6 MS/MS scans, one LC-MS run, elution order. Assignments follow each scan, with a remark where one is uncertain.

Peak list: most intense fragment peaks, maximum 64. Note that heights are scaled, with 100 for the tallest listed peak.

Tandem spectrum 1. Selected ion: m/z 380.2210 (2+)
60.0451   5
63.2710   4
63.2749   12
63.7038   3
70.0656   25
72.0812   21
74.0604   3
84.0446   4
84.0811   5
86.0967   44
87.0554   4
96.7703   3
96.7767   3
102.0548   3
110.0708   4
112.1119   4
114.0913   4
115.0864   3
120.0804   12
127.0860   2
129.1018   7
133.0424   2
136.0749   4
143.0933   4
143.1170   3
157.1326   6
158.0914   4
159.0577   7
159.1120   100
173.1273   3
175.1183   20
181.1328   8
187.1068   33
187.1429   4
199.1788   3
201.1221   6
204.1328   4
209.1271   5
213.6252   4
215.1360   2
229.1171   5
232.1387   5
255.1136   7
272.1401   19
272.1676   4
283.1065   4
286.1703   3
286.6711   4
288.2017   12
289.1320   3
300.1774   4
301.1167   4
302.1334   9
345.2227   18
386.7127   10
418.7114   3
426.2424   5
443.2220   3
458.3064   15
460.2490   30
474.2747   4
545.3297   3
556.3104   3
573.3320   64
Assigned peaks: no assignments
Best candidate: unidentified

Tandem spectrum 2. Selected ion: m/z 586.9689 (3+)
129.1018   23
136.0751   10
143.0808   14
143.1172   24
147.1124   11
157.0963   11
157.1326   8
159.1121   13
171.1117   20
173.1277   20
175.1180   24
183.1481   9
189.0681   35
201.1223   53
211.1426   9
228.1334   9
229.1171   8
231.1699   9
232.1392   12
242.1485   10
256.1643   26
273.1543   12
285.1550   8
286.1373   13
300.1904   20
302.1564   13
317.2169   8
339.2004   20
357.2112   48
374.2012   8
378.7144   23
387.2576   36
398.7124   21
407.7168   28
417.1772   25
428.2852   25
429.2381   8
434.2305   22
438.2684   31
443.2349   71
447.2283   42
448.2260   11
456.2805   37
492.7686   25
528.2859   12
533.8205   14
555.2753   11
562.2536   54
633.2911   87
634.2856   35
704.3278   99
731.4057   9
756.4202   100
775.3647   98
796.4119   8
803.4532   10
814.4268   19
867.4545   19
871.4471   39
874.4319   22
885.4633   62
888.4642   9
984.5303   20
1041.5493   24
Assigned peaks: AA internal at 143.0808, AV-CO internal at 143.1172, AV internal at 171.1117, y1 at 175.1180, PL-CO internal at 183.1481, PL internal at 211.1426, y2 at 232.1392, AVA internal at 242.1485, b2 at 273.1543, b3 at 374.2012, b7-H2O++ at 398.7124, b7++ at 407.7168, b8-H2O++ at 434.2305, b8++ at 443.2349, y4 at 447.2283, b9++ at 492.7686, b10++ at 528.2859, y5 at 562.2536, y6 at 633.2911, y7 at 704.3278, y8 at 775.3647, b7-H2O at 796.4119, b7 at 814.4268, b8-H2O at 867.4545, y9 at 874.4319, b8 at 885.4633, b9 at 984.5303
Best candidate: SK[Carbamidomethyl]TPLTEAVAAADSQGR (toss-up, 60%); else [Carbamidomethyl]-SKTPLTEAVAAADSQGR (long shot, 15%)

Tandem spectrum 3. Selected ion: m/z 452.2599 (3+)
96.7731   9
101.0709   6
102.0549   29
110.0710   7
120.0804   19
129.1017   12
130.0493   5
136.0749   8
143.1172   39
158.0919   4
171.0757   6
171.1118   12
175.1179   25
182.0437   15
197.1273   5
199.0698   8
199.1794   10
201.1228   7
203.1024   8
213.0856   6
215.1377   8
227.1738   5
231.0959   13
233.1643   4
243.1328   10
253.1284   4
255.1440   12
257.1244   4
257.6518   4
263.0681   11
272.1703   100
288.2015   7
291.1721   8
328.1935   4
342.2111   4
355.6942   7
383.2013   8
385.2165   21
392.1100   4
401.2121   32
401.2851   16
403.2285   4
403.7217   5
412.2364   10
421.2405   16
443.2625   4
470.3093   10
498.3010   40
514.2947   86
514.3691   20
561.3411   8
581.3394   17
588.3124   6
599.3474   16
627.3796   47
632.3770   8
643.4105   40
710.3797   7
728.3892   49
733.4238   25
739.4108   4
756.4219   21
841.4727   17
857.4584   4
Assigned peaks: imm(E) at 102.0549, b3-H2O++ at 120.0804, GI-CO internal at 143.1172, y1-NH3 at 158.0919, GI internal at 171.1118, y1 at 175.1179, IT-H2O internal at 197.1273, LL-CO internal at 199.1794, TE-CO internal at 203.1024, TE-H2O internal at 213.0856, IT internal at 215.1377, LL internal at 227.1738, TE internal at 231.0959, EL internal at 243.1328, y2-NH3 at 255.1440, y4++ at 257.6518, y2 at 272.1703, b7-H2O++ at 291.1721, b4 at 328.1935, b8-H2O++ at 355.6942, y3-H2O at 383.2013, b5 at 385.2165, y3 at 401.2121, b9-H2O++ at 412.2364, b9++ at 421.2405, a6 at 470.3093, b6 at 498.3010, y4 at 514.2947, b7-H2O at 581.3394, b7 at 599.3474, y5 at 627.3796, b8-H2O at 710.3797, b8 at 728.3892, y6 at 756.4219, b9 at 841.4727
Best candidate: K[Methyl]GGAGITELLEPR (very likely, 90%)
PTMs: methylation on K1; Molecular formula: C59H103N17O19; Precursor error: -2.8 ppm; Share of listed intensity explained: 73%; Backbone bonds with an ion: 9 of 12; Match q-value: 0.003

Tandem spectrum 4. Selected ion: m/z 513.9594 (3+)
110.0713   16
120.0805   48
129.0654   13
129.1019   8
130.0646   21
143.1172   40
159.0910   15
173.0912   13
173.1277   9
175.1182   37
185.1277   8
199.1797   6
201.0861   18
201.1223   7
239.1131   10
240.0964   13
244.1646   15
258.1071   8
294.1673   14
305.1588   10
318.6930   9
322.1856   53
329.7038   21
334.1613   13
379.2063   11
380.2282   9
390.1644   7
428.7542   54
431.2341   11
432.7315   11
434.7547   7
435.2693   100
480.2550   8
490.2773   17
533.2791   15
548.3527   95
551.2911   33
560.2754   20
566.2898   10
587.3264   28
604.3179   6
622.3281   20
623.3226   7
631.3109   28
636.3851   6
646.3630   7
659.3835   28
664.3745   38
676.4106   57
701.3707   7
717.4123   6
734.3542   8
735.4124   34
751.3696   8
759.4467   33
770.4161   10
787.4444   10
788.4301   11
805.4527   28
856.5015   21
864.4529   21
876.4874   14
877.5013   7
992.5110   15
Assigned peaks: imm(H) at 110.0713, y1 at 175.1182, b3 at 379.2063, b8++ at 432.7315, b4 at 480.2550, b5-H2O at 533.2791, b5 at 551.2911, b6-H2O at 646.3630, y5-NH3 at 659.3835, b6 at 664.3745, y5 at 676.4106, b7 at 735.4124, y6-H2O at 787.4444, y6-NH3 at 788.4301, y6 at 805.4527, b8 at 864.4529, y7 at 876.4874
Best candidate: IQHTALAEKLLM[Oxidation]R (near certain, 99%)
PTMs: oxidation on M12; Molecular formula: C67H118N20O19S; Precursor error: -2.5 ppm; Share of listed intensity explained: 29%; Backbone bonds with an ion: 7 of 12; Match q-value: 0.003

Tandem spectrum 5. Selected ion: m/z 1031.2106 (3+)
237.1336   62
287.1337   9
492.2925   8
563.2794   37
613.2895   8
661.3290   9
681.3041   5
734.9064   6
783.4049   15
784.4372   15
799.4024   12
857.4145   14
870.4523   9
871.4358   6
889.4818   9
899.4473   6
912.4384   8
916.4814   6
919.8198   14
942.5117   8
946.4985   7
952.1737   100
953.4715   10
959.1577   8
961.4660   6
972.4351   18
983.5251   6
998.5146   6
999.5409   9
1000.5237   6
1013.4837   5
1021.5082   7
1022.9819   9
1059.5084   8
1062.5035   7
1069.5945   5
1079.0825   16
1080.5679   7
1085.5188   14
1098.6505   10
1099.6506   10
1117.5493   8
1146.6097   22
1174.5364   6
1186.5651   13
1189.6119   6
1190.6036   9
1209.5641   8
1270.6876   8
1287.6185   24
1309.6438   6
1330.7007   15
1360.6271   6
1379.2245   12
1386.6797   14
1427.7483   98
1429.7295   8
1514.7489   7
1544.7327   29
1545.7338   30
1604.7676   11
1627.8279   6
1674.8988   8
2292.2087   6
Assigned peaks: b2 at 237.1336, y4 at 492.2925, PPPVGD internal at 563.2794, b8 at 799.4024, y7 at 857.4145, y25+++ at 919.8198, y26+++ at 952.1737, y8 at 972.4351, y17++ at 983.5251, y9 at 1085.5188, y20++ at 1146.6097, y10 at 1186.5651, y11 at 1287.6185, y24++ at 1330.7007, y25++ at 1379.2245, y12 at 1386.6797, y26++ at 1427.7483, y13 at 1514.7489, y14 at 1627.8279, y20 at 2292.2087
Best candidate: HVPPPVGDPTKPLQLQVTTLDYSDFLGR with an M+1 precursor (near certain, 99%)
PTMs: none; Molecular formula: C141H220N36O42; Share of listed intensity explained: 56%; Backbone bonds with an ion: 14 of 27; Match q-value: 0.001

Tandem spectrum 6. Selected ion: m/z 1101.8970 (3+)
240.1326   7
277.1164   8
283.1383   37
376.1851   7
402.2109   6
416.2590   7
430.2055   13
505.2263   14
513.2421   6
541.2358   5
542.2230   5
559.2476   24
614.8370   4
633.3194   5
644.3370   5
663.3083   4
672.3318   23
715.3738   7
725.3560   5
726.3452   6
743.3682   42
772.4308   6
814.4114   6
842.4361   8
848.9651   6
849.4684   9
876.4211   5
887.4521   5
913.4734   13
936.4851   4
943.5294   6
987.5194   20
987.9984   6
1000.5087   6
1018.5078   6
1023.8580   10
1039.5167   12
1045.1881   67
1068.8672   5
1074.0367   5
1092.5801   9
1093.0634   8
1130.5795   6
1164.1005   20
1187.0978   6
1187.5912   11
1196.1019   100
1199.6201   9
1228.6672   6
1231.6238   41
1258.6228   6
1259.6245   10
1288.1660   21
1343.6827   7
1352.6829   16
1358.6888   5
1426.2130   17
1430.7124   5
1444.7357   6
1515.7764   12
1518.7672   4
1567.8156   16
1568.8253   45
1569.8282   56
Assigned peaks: PGQ internal at 283.1383, PGQF internal at 430.2055, PGQFE internal at 559.2476, y10++ at 614.8370, PFFEAA internal at 663.3083, PGQFEL internal at 672.3318, b8 at 842.4361, b9 at 913.4734, y18++ at 1000.5087, y28+++ at 1045.1881, y29+++ at 1068.8672, y19++ at 1074.0367, y21-CH4SO++ at 1164.1005, y21-H2O++ at 1187.0978, y21-NH3++ at 1187.5912, y21++ at 1196.1019, y22-CH4SO++ at 1199.6201, y10 at 1228.6672, y22++ at 1231.6238, y23++ at 1288.1660, y11 at 1343.6827, y24++ at 1352.6829, y25++ at 1426.2130, y12 at 1444.7357, y13 at 1515.7764, y27++ at 1518.7672
Best candidate: VAPGQFELAPFFEAANVATDHQQLTM[Oxidation]TILK (very likely, 90%)
PTMs: oxidation on M26; Molecular formula: C150H231N37O45S; Precursor error: +1.4 ppm; Share of listed intensity explained: 55%; Backbone bonds with an ion: 14 of 29; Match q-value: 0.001

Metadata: Recorded for this sample: organism: Synechococcus; treatment: cyanophage infection. Digestion was done with trypsin. The peptide ions were fragmented by HCD; the mass spectrometer was Q Exactive.